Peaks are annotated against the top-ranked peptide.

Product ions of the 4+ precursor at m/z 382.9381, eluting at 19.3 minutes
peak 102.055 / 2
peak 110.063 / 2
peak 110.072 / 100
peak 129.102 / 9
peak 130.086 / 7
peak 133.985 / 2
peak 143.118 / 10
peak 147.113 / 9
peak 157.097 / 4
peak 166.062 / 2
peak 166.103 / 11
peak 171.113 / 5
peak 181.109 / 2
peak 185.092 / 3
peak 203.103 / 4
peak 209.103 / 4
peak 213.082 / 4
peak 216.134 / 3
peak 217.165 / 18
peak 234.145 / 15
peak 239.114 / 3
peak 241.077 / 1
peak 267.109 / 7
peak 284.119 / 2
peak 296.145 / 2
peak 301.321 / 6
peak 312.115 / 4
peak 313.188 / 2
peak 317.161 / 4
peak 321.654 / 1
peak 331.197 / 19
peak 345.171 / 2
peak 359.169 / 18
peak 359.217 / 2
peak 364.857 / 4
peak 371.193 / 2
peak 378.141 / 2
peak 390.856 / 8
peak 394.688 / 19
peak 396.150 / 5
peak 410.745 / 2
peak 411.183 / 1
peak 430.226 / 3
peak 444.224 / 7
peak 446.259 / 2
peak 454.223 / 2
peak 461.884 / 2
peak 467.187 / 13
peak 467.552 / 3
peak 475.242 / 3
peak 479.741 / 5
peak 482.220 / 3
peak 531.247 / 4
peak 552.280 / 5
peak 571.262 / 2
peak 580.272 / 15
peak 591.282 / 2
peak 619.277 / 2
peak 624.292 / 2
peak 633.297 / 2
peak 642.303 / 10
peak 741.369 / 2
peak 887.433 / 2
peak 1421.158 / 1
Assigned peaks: {"y1": 147.113, "y2": 234.145, "y3": 331.197, "y3^2": 166.103, "y5": 571.262, "y6": 642.303, "y6^2": 321.654, "y7": 741.369, "y7^2": 371.193, "y9^2": 475.242, "y9^3": 317.161, "b2": 267.109, "b3": 396.150, "b4": 467.187, "b5": 580.272, "b6^2": 359.169, "b7^2": 394.688, "b8": 887.433, "b8^2": 444.224, "b9^2": 479.741, "b10^2": 531.247, "y1-18": 129.102, "y1-17": 130.086, "y2-18": 216.134, "y3-18": 313.188, "y3-18^2": 157.097, "y6-18": 624.292, "b3-18": 378.141, "a2": 239.114, "a5": 552.280, "internal AV-28": 143.118, "internal AV": 171.113, "internal HA-28": 181.109, "internal PS": 185.092, "internal HA": 209.103, "internal CH-28": 213.082, "internal CH": 241.077, "internal ACH": 312.115, "internal VACH": 411.183, "imm. E": 102.055, "imm. H": 110.072}
Ranked matches:
- HEEAIHAVACHPSK [firm, 99%]
Mods: none
Molecular formula: C65H101N21O20S
Calculated mass: 1527.7252 Da
Bonds covered: 12 of 13
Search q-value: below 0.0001
From protein: Striatin-4 (Strn4, P58404)
Measured neutral mass: 1527.723 Da

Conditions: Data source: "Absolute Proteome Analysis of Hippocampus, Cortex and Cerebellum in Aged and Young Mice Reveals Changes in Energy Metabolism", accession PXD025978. Material from Mus musculus was analysed. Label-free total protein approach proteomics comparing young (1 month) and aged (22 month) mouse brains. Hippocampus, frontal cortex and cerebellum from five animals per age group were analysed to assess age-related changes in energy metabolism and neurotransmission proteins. Sample conditions: strain: C57BL/10J; extract: SDS lysate, MED FASP LysC and trypsin digest. Protein cleavage by trypsin. Which instrument and fragmentation? Q Exactive HF and HCD.